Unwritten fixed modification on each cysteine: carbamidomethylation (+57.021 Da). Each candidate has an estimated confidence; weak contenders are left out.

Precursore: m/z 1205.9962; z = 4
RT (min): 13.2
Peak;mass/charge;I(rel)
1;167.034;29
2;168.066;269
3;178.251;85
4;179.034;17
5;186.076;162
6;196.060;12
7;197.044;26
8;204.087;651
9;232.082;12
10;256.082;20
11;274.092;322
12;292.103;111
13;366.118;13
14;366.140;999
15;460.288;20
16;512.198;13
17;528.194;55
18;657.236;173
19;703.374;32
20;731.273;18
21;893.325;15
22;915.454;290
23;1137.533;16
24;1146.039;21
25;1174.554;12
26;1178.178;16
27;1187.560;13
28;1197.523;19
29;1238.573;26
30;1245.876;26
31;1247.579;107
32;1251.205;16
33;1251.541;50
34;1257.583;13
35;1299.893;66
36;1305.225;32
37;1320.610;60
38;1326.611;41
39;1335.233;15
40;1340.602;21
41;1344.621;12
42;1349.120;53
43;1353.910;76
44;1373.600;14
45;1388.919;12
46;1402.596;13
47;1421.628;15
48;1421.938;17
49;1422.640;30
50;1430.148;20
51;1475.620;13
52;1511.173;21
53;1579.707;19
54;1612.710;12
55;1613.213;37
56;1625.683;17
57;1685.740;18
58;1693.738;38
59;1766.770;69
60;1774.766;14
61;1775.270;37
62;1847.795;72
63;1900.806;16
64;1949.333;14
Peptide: unknown
Precursor neutral mass: 4819.956 Da

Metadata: The sample was taken from Homo sapiens. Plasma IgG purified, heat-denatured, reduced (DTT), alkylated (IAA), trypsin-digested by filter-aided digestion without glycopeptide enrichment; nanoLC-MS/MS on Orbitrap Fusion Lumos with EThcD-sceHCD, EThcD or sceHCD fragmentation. Sample conditions: material: blood plasma IgG; clinical group: healthy control. Protease for the digest: trypsin. MS/MS on Orbitrap Fusion Lumos, fragmentation by HCD.